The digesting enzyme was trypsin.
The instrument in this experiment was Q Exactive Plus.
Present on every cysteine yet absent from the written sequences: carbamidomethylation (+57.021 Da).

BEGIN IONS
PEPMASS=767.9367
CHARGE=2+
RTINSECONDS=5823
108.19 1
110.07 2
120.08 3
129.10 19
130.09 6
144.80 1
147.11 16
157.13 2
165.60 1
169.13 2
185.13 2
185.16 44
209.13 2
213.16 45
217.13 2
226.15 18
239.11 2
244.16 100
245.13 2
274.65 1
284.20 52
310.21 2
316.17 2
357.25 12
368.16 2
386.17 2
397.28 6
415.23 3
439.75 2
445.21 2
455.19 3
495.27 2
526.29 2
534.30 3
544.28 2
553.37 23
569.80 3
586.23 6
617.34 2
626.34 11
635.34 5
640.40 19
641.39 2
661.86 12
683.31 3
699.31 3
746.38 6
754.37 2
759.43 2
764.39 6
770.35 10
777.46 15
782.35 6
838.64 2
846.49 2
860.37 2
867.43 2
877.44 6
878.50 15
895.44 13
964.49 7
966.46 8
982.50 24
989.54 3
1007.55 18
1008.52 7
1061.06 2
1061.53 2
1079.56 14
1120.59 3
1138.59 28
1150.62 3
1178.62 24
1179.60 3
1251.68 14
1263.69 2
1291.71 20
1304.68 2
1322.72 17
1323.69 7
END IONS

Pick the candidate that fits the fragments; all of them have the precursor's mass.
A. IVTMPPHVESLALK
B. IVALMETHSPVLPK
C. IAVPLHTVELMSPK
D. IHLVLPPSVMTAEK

It is B, IVALMETHSPVLPK.

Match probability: 99%
Marked peaks:
ion	m/z
y2	244.16
b3	284.20
b2	213.16
a2	185.16
y10	1138.59
b11	1178.62
b9	982.50
y5	553.37
b12	1291.71
y6	640.40
y1-H2O	129.10
y9	1007.55
y2-H2O	226.15
y12	1322.72
y1	147.11
y8	878.50
y7	777.46
b10	1079.56
y11	1251.68
y3	357.25
y12++	661.86
y11++	626.34
b9-H2O	964.49
b4	397.28
y1-NH3	130.09
a11	1150.62
int VALM	415.23
y10-H2O	1120.59
y10++	569.80
y9-H2O	989.54
int ETHS	455.19
int AL	185.13
y9-H2O++	495.27
int PVL	310.21
int LM-CO	217.13
b10-H2O	1061.53
int LM	245.13
int TH	239.11
int AL-CO	157.13
int ALM	316.17
y12-H2O	1304.68
y11-H2O++	617.34
int ALME	445.21
y8++	439.75
imm. H	110.07
int ETH	368.16